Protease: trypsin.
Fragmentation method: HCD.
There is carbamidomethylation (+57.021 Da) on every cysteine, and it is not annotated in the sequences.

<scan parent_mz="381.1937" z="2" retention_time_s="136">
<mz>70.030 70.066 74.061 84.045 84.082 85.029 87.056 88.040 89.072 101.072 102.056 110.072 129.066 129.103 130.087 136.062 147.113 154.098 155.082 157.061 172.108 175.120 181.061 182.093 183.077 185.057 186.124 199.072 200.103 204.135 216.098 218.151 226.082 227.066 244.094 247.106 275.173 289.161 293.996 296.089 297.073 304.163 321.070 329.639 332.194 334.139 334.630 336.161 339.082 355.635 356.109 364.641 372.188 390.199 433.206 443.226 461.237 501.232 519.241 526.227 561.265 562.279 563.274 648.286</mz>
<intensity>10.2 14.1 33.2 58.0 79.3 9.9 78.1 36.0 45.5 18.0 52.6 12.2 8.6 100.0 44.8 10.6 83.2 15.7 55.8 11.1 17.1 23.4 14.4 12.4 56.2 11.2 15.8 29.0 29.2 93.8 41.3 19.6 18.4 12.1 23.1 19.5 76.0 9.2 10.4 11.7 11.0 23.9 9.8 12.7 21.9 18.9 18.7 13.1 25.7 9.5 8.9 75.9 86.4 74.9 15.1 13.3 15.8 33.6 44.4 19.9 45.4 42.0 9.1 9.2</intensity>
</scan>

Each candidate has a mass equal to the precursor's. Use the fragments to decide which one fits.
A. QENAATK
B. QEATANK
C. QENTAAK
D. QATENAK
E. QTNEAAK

D, QATENAK.

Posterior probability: 99%
Assignments:
ion	m/z
y1-H2O+	129.103
prec-H2O++	372.188
y1+	147.113
imm K-NH3	84.082
imm N	87.056
imm E-H2O	84.045
b2-NH3+	183.077
imm E	102.056
y1-NH3+	130.087
y5+	562.279
imm T	74.061
b2+	200.103
y3+	332.194
b5-H2O+	526.227
y2+	218.151
a1+	101.072
a2+	172.108
y4+	461.237
y4-H2O+	443.226
b2-H2O+	182.093